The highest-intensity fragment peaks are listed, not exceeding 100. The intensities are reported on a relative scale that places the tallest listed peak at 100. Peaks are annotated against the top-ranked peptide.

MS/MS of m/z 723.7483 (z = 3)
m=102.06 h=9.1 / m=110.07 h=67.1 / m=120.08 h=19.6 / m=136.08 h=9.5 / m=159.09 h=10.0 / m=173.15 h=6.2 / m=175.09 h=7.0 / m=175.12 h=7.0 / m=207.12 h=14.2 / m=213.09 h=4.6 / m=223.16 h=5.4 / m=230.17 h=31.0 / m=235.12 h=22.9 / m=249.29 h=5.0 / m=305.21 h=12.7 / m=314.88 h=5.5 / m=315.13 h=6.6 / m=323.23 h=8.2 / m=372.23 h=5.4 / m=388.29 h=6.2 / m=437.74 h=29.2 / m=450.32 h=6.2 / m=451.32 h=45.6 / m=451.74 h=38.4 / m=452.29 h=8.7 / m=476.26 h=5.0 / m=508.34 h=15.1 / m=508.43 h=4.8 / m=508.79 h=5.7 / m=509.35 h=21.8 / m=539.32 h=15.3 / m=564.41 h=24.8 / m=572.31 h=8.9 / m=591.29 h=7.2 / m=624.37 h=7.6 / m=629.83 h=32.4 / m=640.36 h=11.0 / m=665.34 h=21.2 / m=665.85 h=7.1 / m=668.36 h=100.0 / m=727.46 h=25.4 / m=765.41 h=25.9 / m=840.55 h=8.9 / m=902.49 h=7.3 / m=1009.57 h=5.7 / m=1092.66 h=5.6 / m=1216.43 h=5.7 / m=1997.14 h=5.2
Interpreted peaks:
m/z 668.36: b3
m/z 110.07: imm. H
m/z 451.32: y1
m/z 451.74: b5++
m/z 629.83: b8++
m/z 765.41: b4
m/z 727.46: y3
m/z 564.41: y2
m/z 235.12: internal PH
m/z 665.34: b9++
m/z 120.08: imm. F
m/z 539.32: b2
m/z 207.12: internal PH-CO
m/z 305.21: intact tag
m/z 640.36: a3
m/z 136.08: imm. Y
m/z 102.06: imm. E
m/z 572.31: b7++
m/z 840.55: y4
m/z 452.29: b1
m/z 902.49: b5
m/z 591.29: internal PHLQD
m/z 315.13: internal QDA
m/z 476.26: internal PHLQ
Peptide call: [+304.2071]-FSEPHLQDALYLK[+304.2071] (firm)
Molecular formula: C89[13C]14H159N19[15N]4O27
Monoisotopic mass: 2168.2127 Da
Precursor mass error: +4.8 ppm
Bonds covered: 11 of 12
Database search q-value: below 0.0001
From protein: GPI-N-acetylgalactosamine transferase PGAP4 (Pgap4, Q91YV9)
Species: Mus musculus
Observed mass: 2168.223 Da
Order not shown by the fragments: L6-Q7

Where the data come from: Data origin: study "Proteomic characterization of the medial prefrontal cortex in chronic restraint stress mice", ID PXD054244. This sample is of Mus musculus origin. Conditions of this sample: material: medial prefrontal cortex. Digestion of the proteins employed trypsin. Measurements were performed with Orbitrap Fusion Lumos as the instrument.